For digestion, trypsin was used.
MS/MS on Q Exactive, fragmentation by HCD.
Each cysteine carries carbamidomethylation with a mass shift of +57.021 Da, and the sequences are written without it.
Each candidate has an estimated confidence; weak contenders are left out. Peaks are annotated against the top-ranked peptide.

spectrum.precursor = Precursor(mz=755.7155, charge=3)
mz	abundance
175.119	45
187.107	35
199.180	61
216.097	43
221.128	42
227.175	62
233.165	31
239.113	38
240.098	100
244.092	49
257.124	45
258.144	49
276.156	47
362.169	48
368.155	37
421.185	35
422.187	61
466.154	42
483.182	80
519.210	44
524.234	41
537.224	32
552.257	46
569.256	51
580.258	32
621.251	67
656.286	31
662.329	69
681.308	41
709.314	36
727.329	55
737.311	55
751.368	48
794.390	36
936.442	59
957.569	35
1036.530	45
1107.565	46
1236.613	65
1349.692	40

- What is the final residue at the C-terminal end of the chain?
  It is lysine (K).

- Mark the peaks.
  276.156 y(2); 681.308 y(5); 794.390 y(6); 1036.530 y(8); 1107.565 y(9); 1236.613 y(10); 1349.692 y(11); 257.124 b(2); 258.144 y(2)-18; 239.113 b(2)-18; 240.098 b(2)-17; 368.155 b(3)-17; 483.182 b(4)-17; 751.368 b(7)-18

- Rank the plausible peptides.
  QQQDVLGFLEANKIEFEEK
Probability: 99%

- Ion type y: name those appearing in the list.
  y2, y5, y6, y8, y9, y10 and y11.

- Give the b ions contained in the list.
  b2.

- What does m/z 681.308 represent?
  That peak, m/z 681.308, is y(5): the last 5 residues (EFEEK), charge 1+.